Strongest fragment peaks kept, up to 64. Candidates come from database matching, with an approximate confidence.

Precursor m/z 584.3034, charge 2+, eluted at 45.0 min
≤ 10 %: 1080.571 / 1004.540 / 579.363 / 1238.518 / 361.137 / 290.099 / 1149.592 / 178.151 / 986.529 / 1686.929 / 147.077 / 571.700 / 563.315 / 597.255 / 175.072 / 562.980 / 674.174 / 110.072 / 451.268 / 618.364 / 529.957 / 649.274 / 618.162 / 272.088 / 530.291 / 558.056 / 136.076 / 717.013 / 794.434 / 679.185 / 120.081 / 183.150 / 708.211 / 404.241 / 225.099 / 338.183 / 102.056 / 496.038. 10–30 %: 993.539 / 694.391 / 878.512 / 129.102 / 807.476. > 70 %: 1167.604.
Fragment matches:
| m/z | ion |
|---|---|
| 338.183 | y2 |
| 451.268 | y3 |
| 579.363 | y4 |
| 694.391 | y5 |
| 807.476 | y6 |
| 404.241 | y6++ |
| 878.512 | y7 |
| 993.539 | y8 |
| 1080.571 | y9 |
| 175.072 | b2 |
| 290.099 | b3 |
| 361.137 | b4 |
| 986.529 | b9 |
| 272.088 | b3-H2O |
| 147.077 | a2 |
| 1167.604 | precursor |
| 136.076 | immonium Y |
Hits:
1) SSDALDKIRY: 99%
Formula: C50H82N14O18; Error: -0.8 ppm; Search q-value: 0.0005; Species: Homo sapiens; Precursor neutral mass: 1166.592 Da; Order taken from the database: none

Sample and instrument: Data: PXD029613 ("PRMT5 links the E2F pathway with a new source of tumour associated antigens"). The sample was prepared from Homo sapiens. Conditions of this sample: strain: HCT116; material: colon cancer cells. Digestion: none; peptides measured without protease treatment. What were the spectra measured on? Orbitrap Fusion Lumos.